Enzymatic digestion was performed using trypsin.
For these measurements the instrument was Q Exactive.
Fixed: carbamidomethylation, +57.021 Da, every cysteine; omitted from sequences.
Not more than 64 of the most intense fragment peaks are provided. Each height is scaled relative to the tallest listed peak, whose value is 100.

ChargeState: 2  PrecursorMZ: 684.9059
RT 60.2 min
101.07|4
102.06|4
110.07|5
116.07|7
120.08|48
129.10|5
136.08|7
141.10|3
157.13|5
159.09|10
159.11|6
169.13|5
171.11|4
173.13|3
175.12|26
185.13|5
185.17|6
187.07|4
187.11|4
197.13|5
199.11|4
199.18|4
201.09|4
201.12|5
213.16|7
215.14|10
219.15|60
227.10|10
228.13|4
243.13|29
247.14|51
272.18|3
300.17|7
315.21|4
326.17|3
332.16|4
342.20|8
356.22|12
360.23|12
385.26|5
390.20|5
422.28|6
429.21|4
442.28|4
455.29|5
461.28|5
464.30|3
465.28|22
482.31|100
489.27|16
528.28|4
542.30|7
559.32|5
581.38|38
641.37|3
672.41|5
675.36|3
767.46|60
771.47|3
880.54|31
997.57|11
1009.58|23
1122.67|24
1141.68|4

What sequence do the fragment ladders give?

The 2+ precursor at m/z 684.9059 corresponds to a neutral mass of 1367.797 Da.

The y series is read from the C-terminus and starts from water plus a proton (19.018):
y1 175.12: +156.10 = R
y3 385.26: +210.14 = a gap consistent with L/I + P
y4 482.31: +97.05 = P
y5 581.38: +99.07 = V
y6 767.46: +186.08 = W
y7 880.54: +113.08 = L/I
y8 1009.58: +129.04 = E
y9 1122.67: +113.09 = L/I
From the last y ion to the whole peptide (MH+): 246.13 = a gap consistent with F + V

The b ladder begins at 1.007 (a proton) and is read from the N-terminus:
b2 247.14: +246.13 = a gap consistent with F + V
b3 360.23: +113.09 = L/I
b4 489.27: +129.04 = E

The steps fix <246.13>LELWVP<210.14>R, where a mass stands for residues that they leave open. Each L may be isoleucine.

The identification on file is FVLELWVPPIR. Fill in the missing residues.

246.13 Da is FV, whose residues add up to 246.137.
210.14 Da is PI, whose residues add up to 210.137.
Whole peptide: calculated 1367.797 Da, measured 1367.797.

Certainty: 0.99
Annotated peaks:
175.12: y1
385.26: y3
482.31: y4
581.38: y5
767.46: y6
880.54: y7
1009.58: y8
1122.67: y9
247.14: b2
360.23: b3
489.27: b4
464.30: y4-H2O
465.28: y4-NH3
219.15: a2
461.28: a4
169.13: internal-VP-CO
185.17: internal-VL-CO
197.13: internal-VP
213.16: internal-VL
215.14: internal-LE-CO
243.13: internal-LE
272.18: internal-LW-CO
300.17: internal-LW
342.20: internal-VLE
356.22: internal-LEL
429.21: internal-ELW
455.29: internal-VLEL
528.28: internal-ELWV
542.30: internal-LELW
102.06: imm(E)
120.08: imm(F)
159.09: imm(W)